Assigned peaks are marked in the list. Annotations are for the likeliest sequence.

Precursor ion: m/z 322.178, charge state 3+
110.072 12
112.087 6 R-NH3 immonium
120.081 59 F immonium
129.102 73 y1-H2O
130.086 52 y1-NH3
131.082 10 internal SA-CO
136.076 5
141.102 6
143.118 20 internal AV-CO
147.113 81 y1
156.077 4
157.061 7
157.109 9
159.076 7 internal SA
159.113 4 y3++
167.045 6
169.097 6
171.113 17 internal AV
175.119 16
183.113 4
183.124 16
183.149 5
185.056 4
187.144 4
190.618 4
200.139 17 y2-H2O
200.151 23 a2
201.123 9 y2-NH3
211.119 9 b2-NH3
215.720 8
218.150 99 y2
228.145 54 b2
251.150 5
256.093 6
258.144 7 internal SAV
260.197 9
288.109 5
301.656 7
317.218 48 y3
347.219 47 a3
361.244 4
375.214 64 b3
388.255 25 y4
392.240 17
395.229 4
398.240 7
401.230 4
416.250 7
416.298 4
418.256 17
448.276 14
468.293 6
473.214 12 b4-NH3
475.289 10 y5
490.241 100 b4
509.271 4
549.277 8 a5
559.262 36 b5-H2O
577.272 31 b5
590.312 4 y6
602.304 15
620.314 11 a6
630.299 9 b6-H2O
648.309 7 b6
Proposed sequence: RAFDSAVAK (99%)
PTMs: none | Molecular formula: C42H69N13O13 | Order not shown by the fragments: R1-A2

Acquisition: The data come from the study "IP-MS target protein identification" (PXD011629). Sample details: material: SDS-PAGE gel band of immunoprecipitate; treatment: immunoprecipitation with monoclonal antibody; extract: antibody pull-down, in-gel digest. The digesting enzyme was trypsin. How were the ions fragmented? By HCD.